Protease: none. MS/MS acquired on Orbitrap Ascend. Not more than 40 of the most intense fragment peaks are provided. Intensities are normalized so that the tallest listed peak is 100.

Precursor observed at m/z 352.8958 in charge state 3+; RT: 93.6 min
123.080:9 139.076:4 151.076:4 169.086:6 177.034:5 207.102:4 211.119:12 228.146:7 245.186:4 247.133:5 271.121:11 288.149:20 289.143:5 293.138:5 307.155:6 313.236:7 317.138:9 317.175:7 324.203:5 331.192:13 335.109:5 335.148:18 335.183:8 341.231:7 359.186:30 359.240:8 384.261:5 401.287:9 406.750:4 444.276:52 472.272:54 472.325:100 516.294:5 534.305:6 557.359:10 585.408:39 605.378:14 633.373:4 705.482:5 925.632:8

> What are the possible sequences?
1. MRALLARLL (0.99)

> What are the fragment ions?
int(RA) 228.146, y2+ 245.186, b2-NH3+ 271.121, b2+ 288.149, a3+ 331.192, int(RAL) 341.231, b3+ 359.186, y3-NH3+ 384.261, y3+ 401.287, b7++ 406.750, a4+ 444.276, b4+ 472.272, y4+ 472.325, y5+ 585.408, y8+ 925.632

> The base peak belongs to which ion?
The m/z 472.325 peak is y4+, meaning the last 4 residues (ARLL), charge 1+.